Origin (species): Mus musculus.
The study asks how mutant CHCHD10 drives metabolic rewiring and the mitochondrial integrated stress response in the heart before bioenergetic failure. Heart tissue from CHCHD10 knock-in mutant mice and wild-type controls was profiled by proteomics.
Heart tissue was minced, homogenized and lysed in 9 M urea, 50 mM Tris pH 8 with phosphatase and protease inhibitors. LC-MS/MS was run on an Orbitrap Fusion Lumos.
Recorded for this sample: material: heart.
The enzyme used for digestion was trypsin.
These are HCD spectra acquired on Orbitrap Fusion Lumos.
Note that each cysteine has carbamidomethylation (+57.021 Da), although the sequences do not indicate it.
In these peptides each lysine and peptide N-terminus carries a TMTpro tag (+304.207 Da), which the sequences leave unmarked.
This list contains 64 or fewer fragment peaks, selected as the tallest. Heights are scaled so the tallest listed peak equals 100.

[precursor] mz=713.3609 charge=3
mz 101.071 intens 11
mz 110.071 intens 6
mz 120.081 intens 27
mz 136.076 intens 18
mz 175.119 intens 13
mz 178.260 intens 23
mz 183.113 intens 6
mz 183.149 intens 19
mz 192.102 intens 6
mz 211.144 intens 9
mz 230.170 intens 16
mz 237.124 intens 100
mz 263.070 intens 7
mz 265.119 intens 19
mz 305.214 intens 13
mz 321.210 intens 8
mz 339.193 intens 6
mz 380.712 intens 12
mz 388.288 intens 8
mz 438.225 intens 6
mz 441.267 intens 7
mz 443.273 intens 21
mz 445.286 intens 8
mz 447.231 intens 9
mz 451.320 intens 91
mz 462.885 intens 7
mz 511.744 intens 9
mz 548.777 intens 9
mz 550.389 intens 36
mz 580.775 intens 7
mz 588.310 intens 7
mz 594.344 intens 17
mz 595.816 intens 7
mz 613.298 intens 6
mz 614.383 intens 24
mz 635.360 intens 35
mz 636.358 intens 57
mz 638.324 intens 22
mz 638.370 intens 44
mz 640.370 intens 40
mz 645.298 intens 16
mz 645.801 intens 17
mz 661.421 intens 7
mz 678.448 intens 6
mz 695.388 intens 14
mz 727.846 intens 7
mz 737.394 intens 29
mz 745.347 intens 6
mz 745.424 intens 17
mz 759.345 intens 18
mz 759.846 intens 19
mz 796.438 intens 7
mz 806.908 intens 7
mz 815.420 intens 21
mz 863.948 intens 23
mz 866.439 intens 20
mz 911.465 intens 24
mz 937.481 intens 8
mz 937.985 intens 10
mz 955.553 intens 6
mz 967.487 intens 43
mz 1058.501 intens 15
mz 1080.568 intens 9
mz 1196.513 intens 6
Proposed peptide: STTTTDM(+15.99)ITEVGTAFSR
Certainty: 99%
Chemical formula: C83[13C]7H149N21[15N]2O34S
Calculated monoisotopic mass: 2137.0534 Da
Bond coverage: 10 of 16
Species: Mus musculus
Observed mass: 2137.061 Da
Order not shown by the fragments: S1-T3, G12-S16
Assignments:
mz 101.071 intens 11 <none>
mz 110.071 intens 6 <none>
mz 120.081 intens 27 <imm. F>
mz 136.076 intens 18 <none>
mz 175.119 intens 13 <y1>
mz 178.260 intens 23 <none>
mz 183.113 intens 6 <none>
mz 183.149 intens 19 <none>
mz 192.102 intens 6 <none>
mz 211.144 intens 9 <none>
mz 230.170 intens 16 <none>
mz 237.124 intens 100 <none>
mz 263.070 intens 7 <none>
mz 265.119 intens 19 <none>
mz 305.214 intens 13 <cleaved tag>
mz 321.210 intens 8 <none>
mz 339.193 intens 6 <none>
mz 380.712 intens 12 <none>
mz 388.288 intens 8 <none>
mz 438.225 intens 6 <none>
mz 441.267 intens 7 <none>
mz 443.273 intens 21 <none>
mz 445.286 intens 8 <none>
mz 447.231 intens 9 <none>
mz 451.320 intens 91 <none>
mz 462.885 intens 7 <none>
mz 511.744 intens 9 <none>
mz 548.777 intens 9 <none>
mz 550.389 intens 36 <none>
mz 580.775 intens 7 <none>
mz 588.310 intens 7 <none>
mz 594.344 intens 17 <b3>
mz 595.816 intens 7 <none>
mz 613.298 intens 6 <none>
mz 614.383 intens 24 <none>
mz 635.360 intens 35 <none>
mz 636.358 intens 57 <none>
mz 638.324 intens 22 <y6>
mz 638.370 intens 44 <none>
mz 640.370 intens 40 <none>
mz 645.298 intens 16 <none>
mz 645.801 intens 17 <none>
mz 661.421 intens 7 <none>
mz 678.448 intens 6 <none>
mz 695.388 intens 14 <b4>
mz 727.846 intens 7 <none>
mz 737.394 intens 29 <y7>
mz 745.347 intens 6 <none>
mz 745.424 intens 17 <none>
mz 759.345 intens 18 <none>
mz 759.846 intens 19 <none>
mz 796.438 intens 7 <b5>
mz 806.908 intens 7 <none>
mz 815.420 intens 21 <none>
mz 863.948 intens 23 <none>
mz 866.439 intens 20 <y8>
mz 911.465 intens 24 <b6>
mz 937.481 intens 8 <none>
mz 937.985 intens 10 <none>
mz 955.553 intens 6 <none>
mz 967.487 intens 43 <y9>
mz 1058.501 intens 15 <b7>
mz 1080.568 intens 9 <y10>
mz 1196.513 intens 6 <none>